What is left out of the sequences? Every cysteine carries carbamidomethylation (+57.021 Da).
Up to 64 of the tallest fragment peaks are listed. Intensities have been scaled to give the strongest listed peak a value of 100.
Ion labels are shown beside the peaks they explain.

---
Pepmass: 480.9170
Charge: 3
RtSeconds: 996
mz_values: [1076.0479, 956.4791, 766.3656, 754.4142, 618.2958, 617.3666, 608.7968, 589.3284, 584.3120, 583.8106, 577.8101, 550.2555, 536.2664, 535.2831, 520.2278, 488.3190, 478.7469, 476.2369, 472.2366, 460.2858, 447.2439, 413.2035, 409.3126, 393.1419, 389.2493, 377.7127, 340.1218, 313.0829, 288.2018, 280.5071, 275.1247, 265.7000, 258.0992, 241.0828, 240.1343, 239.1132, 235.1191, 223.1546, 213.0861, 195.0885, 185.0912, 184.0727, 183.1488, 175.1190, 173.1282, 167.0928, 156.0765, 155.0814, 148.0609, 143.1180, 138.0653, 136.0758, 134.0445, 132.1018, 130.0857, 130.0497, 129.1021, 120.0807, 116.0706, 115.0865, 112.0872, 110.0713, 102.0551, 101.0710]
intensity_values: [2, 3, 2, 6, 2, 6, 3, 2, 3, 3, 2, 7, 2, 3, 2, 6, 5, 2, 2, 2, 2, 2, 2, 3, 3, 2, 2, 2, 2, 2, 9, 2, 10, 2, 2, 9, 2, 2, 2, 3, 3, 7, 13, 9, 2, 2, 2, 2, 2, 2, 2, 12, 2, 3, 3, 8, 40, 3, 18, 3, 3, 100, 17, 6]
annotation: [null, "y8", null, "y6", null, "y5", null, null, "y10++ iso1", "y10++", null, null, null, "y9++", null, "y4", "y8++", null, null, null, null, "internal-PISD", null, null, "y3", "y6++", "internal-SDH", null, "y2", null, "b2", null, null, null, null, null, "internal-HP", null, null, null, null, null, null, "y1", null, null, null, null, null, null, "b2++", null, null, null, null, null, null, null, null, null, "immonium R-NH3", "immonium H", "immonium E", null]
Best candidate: HHPISDHEVTLR, 0.99
Monoisotopic mass: 1439.7270 Da; Error: +1.5 ppm; Bond coverage: 9 of 11; Observed mass: 1439.729 Da; Order taken from the database: S5-D6

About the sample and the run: The sample originates from Homo sapiens. Experimental condition: strain: EBV-transformed B-lymphoblastoid cell line; material: cells; medium: RPMI with 10% fetal calf serum; extract: HLA-DQ bound peptides, anti-DQ affinity purification and acid elution; method: nano-LC C18, Q Exactive data-dependent acquisition, positive mode. Method used for fragmentation: HCD.